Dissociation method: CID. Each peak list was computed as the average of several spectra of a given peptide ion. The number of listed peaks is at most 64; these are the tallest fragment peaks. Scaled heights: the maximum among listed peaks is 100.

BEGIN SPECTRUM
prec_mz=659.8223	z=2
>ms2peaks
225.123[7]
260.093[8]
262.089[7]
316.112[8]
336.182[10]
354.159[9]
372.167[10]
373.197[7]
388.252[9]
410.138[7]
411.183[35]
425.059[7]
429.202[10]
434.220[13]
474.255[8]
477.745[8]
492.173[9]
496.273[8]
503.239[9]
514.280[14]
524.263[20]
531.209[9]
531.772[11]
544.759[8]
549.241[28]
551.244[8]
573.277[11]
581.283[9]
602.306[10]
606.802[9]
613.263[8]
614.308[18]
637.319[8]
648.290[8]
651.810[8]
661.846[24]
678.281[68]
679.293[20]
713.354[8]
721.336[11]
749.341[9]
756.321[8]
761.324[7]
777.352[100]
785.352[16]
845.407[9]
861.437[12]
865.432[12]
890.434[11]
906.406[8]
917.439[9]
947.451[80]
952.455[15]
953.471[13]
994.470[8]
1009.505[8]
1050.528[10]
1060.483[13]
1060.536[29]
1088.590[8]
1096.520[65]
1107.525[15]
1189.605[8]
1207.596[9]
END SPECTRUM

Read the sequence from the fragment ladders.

The uncharged mass of the precursor at m/z 659.8223 (2+) is 1317.630 Da.

Beginning at water plus a proton (19.018), read the y ions from the C-terminus:
y? 434.220: +415.202 = a stretch that the mass alone does not identify
y? 549.241: +115.021 = D
y? 678.281: +129.040 = E
y? 777.352: +99.071 = V
y? 890.434: +113.082 = L/I
y? 947.451: +57.017 = G
y? 1060.536: +113.085 = L/I
What remains between the final y ion and the whole peptide (MH+)? 258.10 = perhaps E + E

The b-ion series, read from the N-terminus, with a start of 1.007 (one proton):
b? 372.167: +371.160 = a stretch that the mass alone does not identify
b? 429.202: +57.035 = G

Reading, N- to C-terminus: {258.10}LGLVED{415.202} (unresolved stretches are given as masses). Mass does not tell L from I, so L stands for either.

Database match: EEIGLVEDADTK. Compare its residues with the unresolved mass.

- EE: calculated 258.085, observed 258.10
- ADTK: calculated 415.207, observed 415.202
Peptide mass: 1317.630 Da (calculated).

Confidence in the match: 0.99
Peak labels:
- y4, 434.220
- y5, 549.241
- y6, 678.281
- y7, 777.352
- y8, 890.434
- y9, 947.451
- y10, 1060.536
- y11, 1189.605
- b3, 372.167
- b4, 429.202
- b3-H2O, 354.159
- b4-H2O, 411.183
- b5-H2O, 524.263
- int. EDA, 316.112
- y6 M+1, 679.293